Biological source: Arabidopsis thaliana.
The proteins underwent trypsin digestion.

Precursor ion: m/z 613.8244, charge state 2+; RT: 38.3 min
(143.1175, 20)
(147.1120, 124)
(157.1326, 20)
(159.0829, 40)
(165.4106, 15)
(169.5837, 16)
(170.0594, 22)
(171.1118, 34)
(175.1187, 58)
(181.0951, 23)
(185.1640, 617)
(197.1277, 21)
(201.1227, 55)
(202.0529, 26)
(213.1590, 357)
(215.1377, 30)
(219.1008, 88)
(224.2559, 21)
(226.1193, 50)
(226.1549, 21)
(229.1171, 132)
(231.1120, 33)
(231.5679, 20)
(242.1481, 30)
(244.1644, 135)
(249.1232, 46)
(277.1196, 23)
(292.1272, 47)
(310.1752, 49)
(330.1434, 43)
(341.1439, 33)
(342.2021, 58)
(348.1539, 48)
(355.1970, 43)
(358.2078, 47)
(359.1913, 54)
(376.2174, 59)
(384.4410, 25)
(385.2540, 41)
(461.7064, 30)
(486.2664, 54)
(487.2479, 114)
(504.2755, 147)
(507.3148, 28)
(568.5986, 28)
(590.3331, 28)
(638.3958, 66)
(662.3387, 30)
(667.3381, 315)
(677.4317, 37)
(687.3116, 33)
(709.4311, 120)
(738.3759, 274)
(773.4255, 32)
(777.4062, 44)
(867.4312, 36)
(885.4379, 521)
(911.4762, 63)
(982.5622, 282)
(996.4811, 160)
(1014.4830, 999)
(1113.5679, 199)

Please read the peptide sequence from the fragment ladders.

Taking the precursor at m/z 613.8244 with its charge of 2+, we get a neutral mass of 1225.634 Da.

From the C-terminus, the y series, with water plus one proton (19.018) as its origin:
y1 147.1120: +128.0942 = K
y3 376.2174: +229.1054 = a gap that may be Q + T (this step gives no order)
y4 504.2755: +128.0581 = Q
y5 667.3381: +163.0626 = Y
y6 738.3759: +71.0378 = A
y7 885.4379: +147.0620 = F
y8 1014.4830: +129.0451 = E
From the final y ion to the full peptide (MH+): 212.16 = a gap that may be L/I + V (this step gives no order)

From the N-terminus, the b series, with one proton (1.007) as its origin:
b2 213.1590: +212.1517 = a gap that may be L/I + V (this step gives no order)
b3 342.2021: +129.0431 = E

Together the steps give {212.1517}EFAYQ{229.1054}K, with each open stretch written as its mass.

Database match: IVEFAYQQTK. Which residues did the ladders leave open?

IV weighs 212.152, for the gap of 212.1517.
QT weighs 229.106, for the gap of 229.1054.
Its calculated mass is 1225.634 Da, and the precursor gives 1225.634.

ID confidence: confident
Matched peaks: 147.1120 y1 | 185.1640 a2 | 201.1227 VE-28 internal | 213.1590 b2 | 229.1171 VE internal | 249.1232 EF-28 internal | 277.1196 EF internal | 292.1272 YQ internal | 330.1434 EFA-18 internal | 342.2021 b3 | 348.1539 EFA internal | 358.2078 y3-18 | 359.1913 y3-17 | 376.2174 y3 | 486.2664 y4-18 | 487.2479 y4-17 | 504.2755 y4 | 667.3381 y5 | 738.3759 y6 | 867.4312 y7-18 | 885.4379 y7 | 996.4811 y8-18 | 1014.4830 y8